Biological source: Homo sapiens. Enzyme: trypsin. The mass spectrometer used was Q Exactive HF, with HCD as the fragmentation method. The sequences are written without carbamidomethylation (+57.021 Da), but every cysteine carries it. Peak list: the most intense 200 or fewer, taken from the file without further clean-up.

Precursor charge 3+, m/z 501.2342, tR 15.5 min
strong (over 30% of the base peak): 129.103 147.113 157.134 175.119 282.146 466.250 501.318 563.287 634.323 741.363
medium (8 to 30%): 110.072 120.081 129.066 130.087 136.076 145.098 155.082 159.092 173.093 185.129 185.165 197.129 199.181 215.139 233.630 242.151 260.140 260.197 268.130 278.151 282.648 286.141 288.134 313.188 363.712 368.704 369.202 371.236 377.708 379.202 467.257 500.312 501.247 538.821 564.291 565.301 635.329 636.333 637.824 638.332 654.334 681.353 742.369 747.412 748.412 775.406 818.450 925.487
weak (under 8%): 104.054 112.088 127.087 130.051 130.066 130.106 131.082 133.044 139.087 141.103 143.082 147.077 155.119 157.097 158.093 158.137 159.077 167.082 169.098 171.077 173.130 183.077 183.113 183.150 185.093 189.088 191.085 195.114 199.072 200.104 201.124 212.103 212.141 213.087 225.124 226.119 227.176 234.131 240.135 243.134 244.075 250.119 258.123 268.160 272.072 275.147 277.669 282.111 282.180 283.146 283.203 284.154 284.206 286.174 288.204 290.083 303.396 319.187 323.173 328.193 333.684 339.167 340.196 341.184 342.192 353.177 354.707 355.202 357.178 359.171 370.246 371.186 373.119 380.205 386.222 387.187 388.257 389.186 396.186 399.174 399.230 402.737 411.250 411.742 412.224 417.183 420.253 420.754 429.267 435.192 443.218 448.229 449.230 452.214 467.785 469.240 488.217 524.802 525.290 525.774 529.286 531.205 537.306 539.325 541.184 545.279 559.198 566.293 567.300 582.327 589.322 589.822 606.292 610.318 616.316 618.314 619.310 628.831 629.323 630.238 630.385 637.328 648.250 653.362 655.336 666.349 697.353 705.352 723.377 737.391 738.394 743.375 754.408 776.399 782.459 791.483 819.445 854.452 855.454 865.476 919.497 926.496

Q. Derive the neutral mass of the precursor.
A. With 1.00728 as the proton mass, (m/z − 1.00728) × 3 = 1500.681 Da.

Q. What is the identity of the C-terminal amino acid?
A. R (arginine).

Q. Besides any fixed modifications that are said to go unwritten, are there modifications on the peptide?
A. No.

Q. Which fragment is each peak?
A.
mz,ion
175.119,y1 +R
369.202,y3 +GH
466.250,y4 +P
233.630,y4^2
567.300,y5 +T
284.154,y5^2
654.334,y6 +S
741.363,y7 +S
371.186,y7^2
854.452,y8 +I
925.487,y9 +A
290.083,b2 +EC
648.250,b5 +TWA
158.093,y1-17
449.230,y4-17
275.147,y5-18^2
272.072,b2-18
373.119,b3-18
559.198,b4-18
630.238,b5-18
268.130,STP-18 internal
286.141,STP internal
359.171,TWA internal
110.072,Imm-H
112.088,Imm-R-17
133.044,Imm-C(cam)
159.092,Imm-W
234.131,y4^2+i
467.257,y4+i
655.336,y6+i
742.369,y7+i
743.375,y7+2i
855.454,y8+i
926.496,y9+i

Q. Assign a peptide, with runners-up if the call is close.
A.
#1 ECTWAISSTPGHR - 0.99

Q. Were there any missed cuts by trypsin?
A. No site was missed.

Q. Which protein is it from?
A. Bone morphogenetic protein 1 (BMP1, P13497), residues 772 to 784.

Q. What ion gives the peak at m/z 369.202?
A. m/z 369.202 represents y3, namely the last 3 residues (GHR), charge 1+.

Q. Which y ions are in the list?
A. y1, y3, y4, y5, y6, y7, y8 and y9.